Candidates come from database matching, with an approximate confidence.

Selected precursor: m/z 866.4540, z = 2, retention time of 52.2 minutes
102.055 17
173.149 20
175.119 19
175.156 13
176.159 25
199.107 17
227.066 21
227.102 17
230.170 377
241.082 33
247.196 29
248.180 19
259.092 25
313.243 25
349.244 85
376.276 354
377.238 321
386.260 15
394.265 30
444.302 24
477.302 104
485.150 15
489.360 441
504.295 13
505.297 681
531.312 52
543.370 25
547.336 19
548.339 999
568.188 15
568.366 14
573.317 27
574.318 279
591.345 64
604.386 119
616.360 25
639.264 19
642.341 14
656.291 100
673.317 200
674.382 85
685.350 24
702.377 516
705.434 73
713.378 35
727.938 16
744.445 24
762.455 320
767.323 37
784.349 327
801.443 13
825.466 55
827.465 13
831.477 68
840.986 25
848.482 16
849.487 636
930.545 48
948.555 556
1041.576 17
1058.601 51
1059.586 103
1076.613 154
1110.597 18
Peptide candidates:
* (tmt)-FQC(triox)QVSGTDLK(tmt), 0.90
Mods: a TMT 6/10/11-plex tag on the N-terminus, trioxidation on C3 and a TMT 6/10/11-plex tag on K11; Theoretical neutral mass: 1730.8915 Da; Precursor mass error: +1.1 ppm; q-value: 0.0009; Protein: Titin (Ttn, A2ASS6); Species: Mus musculus; Observed mass: 1730.893 Da; Stretches of unproven order: none
Peak identities:
102.055 17 unassigned
173.149 20 unassigned
175.119 19 unassigned
175.156 13 unassigned
176.159 25 unassigned
199.107 17 unassigned
227.066 21 unassigned
227.102 17 unassigned
230.170 377 intact tag
241.082 33 unassigned
247.196 29 unassigned
248.180 19 unassigned
259.092 25 unassigned
313.243 25 unassigned
349.244 85 a1
376.276 354 y1
377.238 321 b1
386.260 15 unassigned
394.265 30 unassigned
444.302 24 unassigned
477.302 104 a2
485.150 15 unassigned
489.360 441 y2
504.295 13 unassigned
505.297 681 b2
531.312 52 unassigned
543.370 25 unassigned
547.336 19 unassigned
548.339 999 unassigned
568.188 15 unassigned
568.366 14 unassigned
573.317 27 unassigned
574.318 279 unassigned
591.345 64 unassigned
604.386 119 y3
616.360 25 unassigned
639.264 19 b3-NH3
642.341 14 unassigned
656.291 100 b3
673.317 200 unassigned
674.382 85 unassigned
685.350 24 unassigned
702.377 516 unassigned
705.434 73 y4
713.378 35 unassigned
727.938 16 unassigned
744.445 24 y5-H2O
762.455 320 y5
767.323 37 b4-NH3
784.349 327 b4
801.443 13 unassigned
825.466 55 unassigned
827.465 13 unassigned
831.477 68 y6-H2O
840.986 25 unassigned
848.482 16 unassigned
849.487 636 y6
930.545 48 y7-H2O
948.555 556 y7
1041.576 17 unassigned
1058.601 51 y8-H2O
1059.586 103 y8-NH3
1076.613 154 y8
1110.597 18 unassigned

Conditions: Sample origin: Mus musculus. Enzymatic digestion was performed using trypsin. Acquisition instrument: Orbitrap Fusion Lumos.